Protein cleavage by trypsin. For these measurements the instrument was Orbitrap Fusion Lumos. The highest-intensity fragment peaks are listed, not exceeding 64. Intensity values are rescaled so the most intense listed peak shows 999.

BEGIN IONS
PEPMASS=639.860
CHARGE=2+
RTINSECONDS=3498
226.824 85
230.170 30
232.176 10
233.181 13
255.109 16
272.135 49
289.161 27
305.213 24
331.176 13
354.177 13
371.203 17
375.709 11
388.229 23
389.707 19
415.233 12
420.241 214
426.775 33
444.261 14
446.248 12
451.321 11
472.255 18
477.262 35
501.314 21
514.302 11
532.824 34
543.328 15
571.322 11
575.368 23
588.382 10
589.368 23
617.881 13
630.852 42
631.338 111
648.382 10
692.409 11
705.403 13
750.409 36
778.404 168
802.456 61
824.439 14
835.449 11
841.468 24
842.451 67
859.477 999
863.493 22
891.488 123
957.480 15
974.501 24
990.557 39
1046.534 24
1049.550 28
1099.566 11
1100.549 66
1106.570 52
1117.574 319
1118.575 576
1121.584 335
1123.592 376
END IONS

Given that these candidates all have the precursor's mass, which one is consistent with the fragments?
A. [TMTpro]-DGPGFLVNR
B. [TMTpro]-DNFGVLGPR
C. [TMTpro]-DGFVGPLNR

Option A. Series b and y, matched ions: 13 for A, 2 for B and 6 for C.

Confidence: confident
Fragment matches:
mz,ion
272.135,y2-NH3
289.161,y2
305.213,tag ion
371.203,y3-NH3
388.229,y3
415.233,internal PGFL
420.241,b1
477.262,b2
501.314,y4
514.302,internal PGFLV
630.852,precursor-H2O 2+
631.338,b4
648.382,y5
705.403,y6
750.409,a5
778.404,b5
802.456,y7
842.451,y8-NH3
859.477,y8
863.493,a6
891.488,b6
990.557,b7